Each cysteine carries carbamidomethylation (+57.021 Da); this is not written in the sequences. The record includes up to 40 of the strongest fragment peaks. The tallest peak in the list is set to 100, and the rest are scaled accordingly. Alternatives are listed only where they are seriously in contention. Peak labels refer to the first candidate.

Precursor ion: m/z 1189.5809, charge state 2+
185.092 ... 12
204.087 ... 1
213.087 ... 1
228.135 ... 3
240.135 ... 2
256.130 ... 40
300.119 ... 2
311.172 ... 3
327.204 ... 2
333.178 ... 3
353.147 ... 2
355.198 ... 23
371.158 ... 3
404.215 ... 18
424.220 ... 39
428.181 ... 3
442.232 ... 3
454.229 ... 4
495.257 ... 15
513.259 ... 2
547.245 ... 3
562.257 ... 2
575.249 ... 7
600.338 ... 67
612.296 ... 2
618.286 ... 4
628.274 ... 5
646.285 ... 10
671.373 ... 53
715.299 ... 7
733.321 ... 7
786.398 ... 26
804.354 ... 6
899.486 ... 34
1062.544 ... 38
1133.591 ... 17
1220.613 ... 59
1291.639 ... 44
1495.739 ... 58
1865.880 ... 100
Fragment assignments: 1865.880 y19, 600.338 y6, 1220.613 y12, 1495.739 y15, 671.373 y7, 1291.639 y13, 256.130 b3, 424.220 b5-18, 1062.544 y10, 899.486 y9, 786.398 y8, 355.198 b4, 404.215 y4, 1133.591 y11, 495.257 b6-18, 185.092 b2, 575.249 internal-PDSAGF, 454.229 internal-PVAGE, 333.178 y3, 442.232 b5, 371.158 internal-SAPD, 428.181 internal-PDSAG, 228.135 a3, 327.204 a4, 300.119 internal-PDS, 513.259 b6, 213.087 internal-PD
Suggested sequence: [Acetyl]-AAAVSAPDSAGFASAYLDAPVAGEK
Match confidence: near certain
Monoisotopic mass: 2377.1438 Da; Precursor mass error: +1.5 ppm; Share of listed intensity explained: 92%; Bonds covered: 16 of 24; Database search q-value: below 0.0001; Source protein: Putative transmembrane protein (BN1205_053110, V4ZCD6); Stretches of unproven order: A1-A2, P7-A10, G11-F12, P20-V21, G23-K25

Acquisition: The study covers Homo sapiens and Toxoplasma gondii RH. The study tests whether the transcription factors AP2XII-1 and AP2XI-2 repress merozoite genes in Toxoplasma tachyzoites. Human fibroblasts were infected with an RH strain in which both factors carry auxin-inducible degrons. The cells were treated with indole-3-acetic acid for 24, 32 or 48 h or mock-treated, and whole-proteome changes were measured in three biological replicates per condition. Experimental condition: strain: RH AP2XII-1 mAID / AP2XI-2 mAID; material: infected human foreskin fibroblast cells; genotype: AP2XII-1 and AP2XI-2 conditional double knockdown (auxin-inducible degron); treatment: indole-3-acetic acid (AP2 depletion); time: 48 h; medium: DMEM with 10% fetal bovine serum. Digest: trypsin. MS used: Q Exactive HF.